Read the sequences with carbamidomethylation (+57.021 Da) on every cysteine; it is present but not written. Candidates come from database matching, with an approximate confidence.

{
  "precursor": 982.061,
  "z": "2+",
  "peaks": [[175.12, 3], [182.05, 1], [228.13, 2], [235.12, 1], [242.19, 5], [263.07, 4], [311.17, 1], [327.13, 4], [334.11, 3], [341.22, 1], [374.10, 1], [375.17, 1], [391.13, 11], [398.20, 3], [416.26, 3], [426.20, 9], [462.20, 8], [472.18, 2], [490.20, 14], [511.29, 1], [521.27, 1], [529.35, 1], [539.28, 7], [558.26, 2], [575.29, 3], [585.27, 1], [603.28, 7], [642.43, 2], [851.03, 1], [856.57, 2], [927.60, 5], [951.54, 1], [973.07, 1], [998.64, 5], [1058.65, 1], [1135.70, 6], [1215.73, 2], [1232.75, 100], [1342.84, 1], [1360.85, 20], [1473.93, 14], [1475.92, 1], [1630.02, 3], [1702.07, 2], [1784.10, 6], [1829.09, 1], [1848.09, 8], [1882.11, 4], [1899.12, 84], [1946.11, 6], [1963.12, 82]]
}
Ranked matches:
- DM[+15.9949]AGVLKPHAATLLIGAIR, confident, 99%
Mods: oxidation on M2
Calculated mass: 1962.1085 Da
Explained intensity: 76%
Protein: Pyruvate carboxylase (SMACR_05967, A0A8S8ZUM7)
Protein positions: 714-732
Organism: Sordaria macrospora
Precursor neutral mass: 1962.107 Da
Order not shown by the fragments: T12-L13, G16-I18
Matched peaks:
  175.12 y1
  416.26 y4
  529.35 y5
  642.43 y6
  856.57 y8
  927.60 y9
  998.64 y10
  1135.70 y11
  1232.75 y12
  1360.85 y13
  1473.93 y14
  1630.02 y16
  851.03 y17 2+
  1848.09 y18
  263.07 b2
  334.11 b3
  391.13 b4
  490.20 b5
  603.28 b6
  1215.73 y12-NH3
  1342.84 y13-H2O
  1784.10 y18-CH4SO
  327.13 b4-CH4SO
  426.20 b5-CH4SO
  472.18 b5-H2O
  539.28 b6-CH4SO
  585.27 b6-H2O
  462.20 a5
  575.29 a6
  973.07 precursor-H2O 2+
  1963.12 precursor
  228.13 internal-AGV
  235.12 internal-PH
  242.19 internal-LK
  341.22 internal-AGVL
  375.17 internal-M[+15.9949]AGV

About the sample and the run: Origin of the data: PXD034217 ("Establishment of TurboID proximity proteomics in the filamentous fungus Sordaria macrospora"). Species: Sordaria macrospora. Sample conditions: material: mycelium; medium: Sordaria Westergaard's medium with 50 nM biotin and 40 mg/L arginine; time: 4 days growth; treatment: biotin boost 10 µM, 30 min; extract: biotin affinity purification (Strep-Tactin). Proteins were cut into peptides with trypsin. Instrument = Q Exactive HF. Note that fragments of known charge are reported as if singly charged.